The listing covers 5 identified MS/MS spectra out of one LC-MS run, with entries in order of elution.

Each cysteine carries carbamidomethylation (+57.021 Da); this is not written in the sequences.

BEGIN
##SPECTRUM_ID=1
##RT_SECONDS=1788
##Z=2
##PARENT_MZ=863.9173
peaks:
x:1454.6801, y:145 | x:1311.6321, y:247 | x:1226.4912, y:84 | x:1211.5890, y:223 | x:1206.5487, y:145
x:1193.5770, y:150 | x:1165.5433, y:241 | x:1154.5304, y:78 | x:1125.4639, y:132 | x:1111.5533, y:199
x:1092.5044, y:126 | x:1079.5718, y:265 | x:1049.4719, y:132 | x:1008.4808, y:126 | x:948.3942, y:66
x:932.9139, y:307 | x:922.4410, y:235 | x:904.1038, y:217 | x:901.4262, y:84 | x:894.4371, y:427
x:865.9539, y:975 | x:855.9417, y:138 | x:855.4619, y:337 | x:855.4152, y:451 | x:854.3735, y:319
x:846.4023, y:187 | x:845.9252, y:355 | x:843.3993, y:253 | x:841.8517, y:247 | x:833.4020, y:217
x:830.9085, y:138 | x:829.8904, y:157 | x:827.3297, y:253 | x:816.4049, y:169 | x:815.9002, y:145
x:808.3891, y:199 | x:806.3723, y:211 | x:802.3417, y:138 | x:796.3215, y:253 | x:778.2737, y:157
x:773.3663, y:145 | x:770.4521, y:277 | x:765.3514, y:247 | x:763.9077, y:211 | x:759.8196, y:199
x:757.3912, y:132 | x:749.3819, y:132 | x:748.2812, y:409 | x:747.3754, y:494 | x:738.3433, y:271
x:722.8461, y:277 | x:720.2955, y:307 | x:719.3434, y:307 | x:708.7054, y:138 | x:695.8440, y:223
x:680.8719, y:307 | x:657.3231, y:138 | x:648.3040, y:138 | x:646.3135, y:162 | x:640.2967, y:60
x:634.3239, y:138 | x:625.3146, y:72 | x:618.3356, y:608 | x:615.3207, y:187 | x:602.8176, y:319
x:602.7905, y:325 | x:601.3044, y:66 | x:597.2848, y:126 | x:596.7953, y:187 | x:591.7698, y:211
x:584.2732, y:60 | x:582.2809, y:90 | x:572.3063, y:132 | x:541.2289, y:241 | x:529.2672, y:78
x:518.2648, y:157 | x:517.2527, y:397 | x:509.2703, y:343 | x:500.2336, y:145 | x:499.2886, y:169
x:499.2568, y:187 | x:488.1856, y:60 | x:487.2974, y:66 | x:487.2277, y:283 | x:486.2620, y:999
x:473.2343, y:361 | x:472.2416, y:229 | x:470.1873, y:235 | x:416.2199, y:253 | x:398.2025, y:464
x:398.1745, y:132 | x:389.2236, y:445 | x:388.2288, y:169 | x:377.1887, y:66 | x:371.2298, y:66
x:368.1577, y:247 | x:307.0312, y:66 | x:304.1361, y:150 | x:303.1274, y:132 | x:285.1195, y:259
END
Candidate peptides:
1. SNTITTTNFNFPNQK (prob. 0.99)
Molecular formula: C75H115N21O26
Monoisotopic mass: 1725.8322 Da
Bond coverage: 7 of 14
Residues whose order the peaks leave open: S1-T3, N10-F11, P12-K15
Fragment assignments: 285.1195 [b3-18]; 303.1274 [b3]; 398.2025 [b4-18]; 416.2199 [b4]; 486.2620 [y4]; 487.2277 [int(FPNQ)]; 499.2568 [b5-18]; 500.2336 [b5-17]; 517.2527 [b5]; 596.7953 [y10-18^2]; 597.2848 [y10-17^2]; 719.3434 [b7]; 747.3754 [y6]; 833.4020 [b8]; 855.4152 [p-17^2]; 894.4371 [y7]; 1008.4808 [y8]; 1092.5044 [y9-17]; 1193.5770 [y10-17]; 1311.6321 [y11]

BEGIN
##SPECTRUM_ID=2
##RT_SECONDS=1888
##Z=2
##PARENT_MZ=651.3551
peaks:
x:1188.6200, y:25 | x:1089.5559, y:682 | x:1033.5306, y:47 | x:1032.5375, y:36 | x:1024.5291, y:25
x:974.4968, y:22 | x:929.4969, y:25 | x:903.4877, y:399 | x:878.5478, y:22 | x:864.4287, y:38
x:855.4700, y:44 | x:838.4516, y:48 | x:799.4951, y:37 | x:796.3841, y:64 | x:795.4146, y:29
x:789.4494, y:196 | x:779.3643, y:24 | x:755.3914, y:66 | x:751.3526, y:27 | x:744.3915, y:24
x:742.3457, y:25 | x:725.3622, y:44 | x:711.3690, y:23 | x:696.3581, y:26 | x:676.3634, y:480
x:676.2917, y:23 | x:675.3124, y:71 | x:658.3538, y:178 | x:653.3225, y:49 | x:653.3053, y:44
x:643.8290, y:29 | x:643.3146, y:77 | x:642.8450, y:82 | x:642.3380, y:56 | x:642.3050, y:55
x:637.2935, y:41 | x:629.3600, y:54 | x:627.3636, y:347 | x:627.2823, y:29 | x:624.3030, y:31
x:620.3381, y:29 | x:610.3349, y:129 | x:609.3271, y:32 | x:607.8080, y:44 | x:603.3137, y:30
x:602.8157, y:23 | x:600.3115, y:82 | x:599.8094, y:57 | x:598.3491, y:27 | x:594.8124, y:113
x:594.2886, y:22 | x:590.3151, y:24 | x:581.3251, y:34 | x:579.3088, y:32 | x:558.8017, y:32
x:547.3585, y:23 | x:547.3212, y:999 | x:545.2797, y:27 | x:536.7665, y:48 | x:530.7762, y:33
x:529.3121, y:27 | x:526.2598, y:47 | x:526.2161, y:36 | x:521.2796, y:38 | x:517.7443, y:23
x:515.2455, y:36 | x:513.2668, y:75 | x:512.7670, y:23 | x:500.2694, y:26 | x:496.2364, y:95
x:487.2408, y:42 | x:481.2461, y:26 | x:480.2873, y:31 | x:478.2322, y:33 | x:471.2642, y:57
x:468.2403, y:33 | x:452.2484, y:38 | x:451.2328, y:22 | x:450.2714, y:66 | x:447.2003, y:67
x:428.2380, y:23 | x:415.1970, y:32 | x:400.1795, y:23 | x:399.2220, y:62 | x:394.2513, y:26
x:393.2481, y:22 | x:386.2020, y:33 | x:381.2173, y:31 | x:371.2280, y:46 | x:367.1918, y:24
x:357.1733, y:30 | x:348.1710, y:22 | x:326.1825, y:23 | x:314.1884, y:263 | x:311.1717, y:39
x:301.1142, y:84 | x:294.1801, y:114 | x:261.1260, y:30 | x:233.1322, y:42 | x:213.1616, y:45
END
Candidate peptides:
1. LVGENIEPGVFK (prob. 0.99)
Molecular formula: C60H96N14O18
Monoisotopic mass: 1300.7027 Da
Bond coverage: 10 of 11
Residues whose order the peaks leave open: F11-K12
Fragment assignments: 213.1616 [b2]; 294.1801 [y2]; 301.1142 [int(GEN)]; 357.1733 [int(ENI)]; 371.2280 [a4]; 393.2481 [y3]; 399.2220 [b4]; 400.1795 [int(VGEN)]; 450.2714 [y4]; 452.2484 [y8^2]; 496.2364 [b5-17]; 513.2668 [b5]; 536.7665 [y10-17^2]; 545.2797 [y10^2]; 547.3212 [y5]; 594.8124 [y11^2]; 609.3271 [b6-17]; 642.8450 [p-17^2]; 658.3538 [y6-18]; 676.3634 [y6]; 755.3914 [b7]; 789.4494 [y7]; 903.4877 [y8]; 1032.5375 [y9]; 1089.5559 [y10]; 1188.6200 [y11]

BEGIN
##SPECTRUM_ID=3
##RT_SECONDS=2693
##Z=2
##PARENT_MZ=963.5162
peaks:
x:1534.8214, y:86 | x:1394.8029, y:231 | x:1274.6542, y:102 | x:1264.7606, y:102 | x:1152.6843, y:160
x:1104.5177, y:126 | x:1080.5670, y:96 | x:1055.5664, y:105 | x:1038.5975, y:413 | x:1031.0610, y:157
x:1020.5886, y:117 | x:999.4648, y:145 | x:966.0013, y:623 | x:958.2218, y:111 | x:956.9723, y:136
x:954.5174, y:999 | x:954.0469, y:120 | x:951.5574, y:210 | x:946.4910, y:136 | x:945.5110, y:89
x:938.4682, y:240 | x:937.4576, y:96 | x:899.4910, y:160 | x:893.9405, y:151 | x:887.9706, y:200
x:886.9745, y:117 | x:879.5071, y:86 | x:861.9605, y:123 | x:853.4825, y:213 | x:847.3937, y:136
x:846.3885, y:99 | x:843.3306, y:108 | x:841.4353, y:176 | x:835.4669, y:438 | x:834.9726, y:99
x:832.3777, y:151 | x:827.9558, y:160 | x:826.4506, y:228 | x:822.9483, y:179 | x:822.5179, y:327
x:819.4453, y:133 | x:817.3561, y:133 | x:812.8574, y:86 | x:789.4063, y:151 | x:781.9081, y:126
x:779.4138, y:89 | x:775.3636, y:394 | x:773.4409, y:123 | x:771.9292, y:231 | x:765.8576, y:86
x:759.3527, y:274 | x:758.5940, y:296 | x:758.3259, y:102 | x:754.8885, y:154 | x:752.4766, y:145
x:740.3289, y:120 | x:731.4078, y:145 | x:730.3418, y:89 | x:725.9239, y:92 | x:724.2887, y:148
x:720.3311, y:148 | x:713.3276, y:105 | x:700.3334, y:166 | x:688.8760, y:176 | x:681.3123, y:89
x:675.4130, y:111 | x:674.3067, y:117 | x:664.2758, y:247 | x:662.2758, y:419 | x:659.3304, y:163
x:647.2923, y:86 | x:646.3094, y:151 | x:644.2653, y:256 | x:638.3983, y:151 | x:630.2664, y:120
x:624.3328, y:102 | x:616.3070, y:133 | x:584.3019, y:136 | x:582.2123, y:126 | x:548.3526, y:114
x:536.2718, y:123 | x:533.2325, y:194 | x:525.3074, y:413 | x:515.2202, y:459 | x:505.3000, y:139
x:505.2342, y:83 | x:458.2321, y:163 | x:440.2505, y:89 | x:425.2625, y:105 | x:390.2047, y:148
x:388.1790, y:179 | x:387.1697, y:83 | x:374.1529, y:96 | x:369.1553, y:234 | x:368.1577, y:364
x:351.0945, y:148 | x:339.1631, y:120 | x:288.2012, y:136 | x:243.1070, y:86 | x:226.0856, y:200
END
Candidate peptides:
1. EQQFEILSEAIIHLAGK (prob. 0.99)
Molecular formula: C87H140N22O27
Monoisotopic mass: 1925.0258 Da
Bond coverage: 11 of 16
Residues whose order the peaks leave open: E1-Q2, Q3-F4, A10-I11, H13-L14, G16-K17
Fragment assignments: 368.1577 [b3-18]; 390.2047 [int(FEI)]; 515.2202 [b4-18]; 525.3074 [y5]; 533.2325 [b4]; 638.3983 [y6]; 644.2653 [b5-18]; 662.2758 [b5]; 758.3259 [b6-17]; 775.3636 [b6]; 822.5179 [y8]; 826.4506 [b14^2]; 834.9726 [y15^2]; 861.9605 [b15^2]; 951.5574 [y9]; 954.5174 [p-18^2]; 1020.5886 [y10-18]; 1038.5975 [y10]; 1104.5177 [b9]; 1264.7606 [y12]

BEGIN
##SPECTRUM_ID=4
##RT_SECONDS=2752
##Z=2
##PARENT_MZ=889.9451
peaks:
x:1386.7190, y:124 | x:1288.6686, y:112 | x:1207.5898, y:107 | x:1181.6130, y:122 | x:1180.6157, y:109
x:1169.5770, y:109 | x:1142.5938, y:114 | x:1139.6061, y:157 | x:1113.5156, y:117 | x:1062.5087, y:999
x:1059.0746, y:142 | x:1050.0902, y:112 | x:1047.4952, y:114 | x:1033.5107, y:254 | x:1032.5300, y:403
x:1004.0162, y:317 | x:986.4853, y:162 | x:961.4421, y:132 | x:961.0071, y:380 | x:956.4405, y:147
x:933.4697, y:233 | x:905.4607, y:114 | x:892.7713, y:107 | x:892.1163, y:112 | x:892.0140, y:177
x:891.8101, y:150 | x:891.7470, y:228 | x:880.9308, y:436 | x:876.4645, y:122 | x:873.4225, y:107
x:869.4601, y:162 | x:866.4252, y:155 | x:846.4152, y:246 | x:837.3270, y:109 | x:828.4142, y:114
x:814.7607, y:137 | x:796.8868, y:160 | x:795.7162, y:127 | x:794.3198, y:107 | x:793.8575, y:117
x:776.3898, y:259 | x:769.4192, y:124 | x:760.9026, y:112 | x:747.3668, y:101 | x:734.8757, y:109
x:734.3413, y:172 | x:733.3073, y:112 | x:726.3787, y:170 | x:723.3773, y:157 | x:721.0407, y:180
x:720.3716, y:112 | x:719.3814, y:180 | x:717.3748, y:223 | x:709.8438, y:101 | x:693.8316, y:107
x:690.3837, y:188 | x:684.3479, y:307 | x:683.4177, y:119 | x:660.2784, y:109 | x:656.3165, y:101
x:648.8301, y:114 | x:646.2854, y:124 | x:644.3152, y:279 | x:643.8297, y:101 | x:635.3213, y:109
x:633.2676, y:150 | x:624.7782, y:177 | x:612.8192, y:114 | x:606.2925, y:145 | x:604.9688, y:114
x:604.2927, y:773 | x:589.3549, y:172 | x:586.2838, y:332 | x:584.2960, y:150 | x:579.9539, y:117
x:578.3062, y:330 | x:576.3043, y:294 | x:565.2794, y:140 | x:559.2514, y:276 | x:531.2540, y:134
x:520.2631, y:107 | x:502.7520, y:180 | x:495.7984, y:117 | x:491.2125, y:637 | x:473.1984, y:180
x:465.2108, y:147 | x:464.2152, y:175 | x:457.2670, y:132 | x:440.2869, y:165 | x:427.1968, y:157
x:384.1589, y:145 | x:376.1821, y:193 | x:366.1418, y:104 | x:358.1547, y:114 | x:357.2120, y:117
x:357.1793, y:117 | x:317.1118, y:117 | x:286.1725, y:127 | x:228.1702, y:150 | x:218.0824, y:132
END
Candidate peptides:
1. EVFDLIEQDIIEGMK (prob. 0.99)
Molecular formula: C79H127N17O27S
Monoisotopic mass: 1777.8808 Da
Bond coverage: 7 of 14
Residues whose order the peaks leave open: E1-F3, Q8-D9, E12-K15
Fragment assignments: 376.1821 [b3]; 464.2152 [y4]; 473.1984 [b4-18]; 491.2125 [b4]; 586.2838 [b5-18]; 604.2927 [b5]; 690.3837 [y6]; 693.8316 [y12-17^2]; 717.3748 [b6]; 828.4142 [b7-18]; 846.4152 [b7]; 880.9308 [p-18^2]; 933.4697 [y8]; 1062.5087 [y9]; 1288.6686 [y11]

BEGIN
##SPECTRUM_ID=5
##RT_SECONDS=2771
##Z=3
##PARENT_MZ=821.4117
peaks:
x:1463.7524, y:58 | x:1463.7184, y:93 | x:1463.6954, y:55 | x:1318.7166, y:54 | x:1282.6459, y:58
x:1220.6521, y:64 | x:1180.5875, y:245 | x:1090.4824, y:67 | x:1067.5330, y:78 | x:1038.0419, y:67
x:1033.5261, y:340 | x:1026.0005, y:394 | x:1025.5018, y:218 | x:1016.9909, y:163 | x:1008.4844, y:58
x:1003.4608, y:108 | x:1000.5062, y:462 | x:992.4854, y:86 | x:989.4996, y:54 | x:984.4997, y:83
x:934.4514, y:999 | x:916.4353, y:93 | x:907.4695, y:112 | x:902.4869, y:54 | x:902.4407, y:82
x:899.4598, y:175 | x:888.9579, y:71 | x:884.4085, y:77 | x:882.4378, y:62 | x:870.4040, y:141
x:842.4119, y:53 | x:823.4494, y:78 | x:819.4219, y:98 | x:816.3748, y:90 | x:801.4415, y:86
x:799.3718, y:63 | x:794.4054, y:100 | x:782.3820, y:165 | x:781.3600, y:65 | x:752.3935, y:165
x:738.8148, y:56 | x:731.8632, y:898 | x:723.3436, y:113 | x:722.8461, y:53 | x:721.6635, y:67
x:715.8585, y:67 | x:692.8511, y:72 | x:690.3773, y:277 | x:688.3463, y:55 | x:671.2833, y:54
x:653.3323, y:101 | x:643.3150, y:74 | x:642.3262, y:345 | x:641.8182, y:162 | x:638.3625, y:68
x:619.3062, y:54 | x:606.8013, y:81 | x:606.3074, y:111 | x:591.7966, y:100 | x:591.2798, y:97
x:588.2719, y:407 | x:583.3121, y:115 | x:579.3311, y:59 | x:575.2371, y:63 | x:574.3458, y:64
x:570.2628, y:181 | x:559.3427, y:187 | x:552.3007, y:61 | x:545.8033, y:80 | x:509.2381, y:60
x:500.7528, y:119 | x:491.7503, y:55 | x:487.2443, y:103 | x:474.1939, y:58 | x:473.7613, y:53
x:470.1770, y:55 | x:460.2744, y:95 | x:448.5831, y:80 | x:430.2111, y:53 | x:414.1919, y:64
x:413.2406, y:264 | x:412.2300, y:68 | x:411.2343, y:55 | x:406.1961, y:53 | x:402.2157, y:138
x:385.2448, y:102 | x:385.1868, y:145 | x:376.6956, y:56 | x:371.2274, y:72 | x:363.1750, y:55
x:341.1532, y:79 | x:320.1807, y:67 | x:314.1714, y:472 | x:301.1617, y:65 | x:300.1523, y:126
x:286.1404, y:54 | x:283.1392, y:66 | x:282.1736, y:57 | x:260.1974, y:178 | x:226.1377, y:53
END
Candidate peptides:
1. IAEVPQNFTPNAFVDEMVAELK (prob. 0.99)
Molecular formula: C111H172N26O35S
Monoisotopic mass: 2461.2199 Da
Bond coverage: 14 of 21
Residues whose order the peaks leave open: I1-E3, P5-Q6, P10-A12, A19-E20, L21-K22
Fragment assignments: 260.1974 [y2]; 283.1392 [int(PNA)]; 300.1523 [int(AEV)]; 314.1714 [b3]; 371.2274 [y3-18]; 385.2448 [a4]; 413.2406 [b4]; 460.2744 [y4]; 559.3427 [y5]; 588.2719 [int(PQNFT)]; 638.3625 [b6]; 690.3773 [y6]; 723.3436 [y13-17^2]; 731.8632 [y13^2]; 752.3935 [b7]; 782.3820 [y14^2]; 819.4219 [y7]; 882.4378 [b8-17]; 899.4598 [b8]; 916.4353 [y8-18]; 934.4514 [y8]; 1000.5062 [b9]; 1016.9909 [y18-17^2]; 1025.5018 [y18^2]; 1026.0005 [y18^2 M+1]; 1033.5261 [y9]; 1180.5875 [y10]; 1282.6459 [b12]

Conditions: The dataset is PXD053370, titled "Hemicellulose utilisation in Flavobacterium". The specimen is from Flavobacterium sp. F52. Sample details: strain: DSM2064 (UW101); material: whole cells; medium: minimal A medium with glucose. Proteins were subjected to digestion with trypsin. Instrument | Orbitrap Fusion.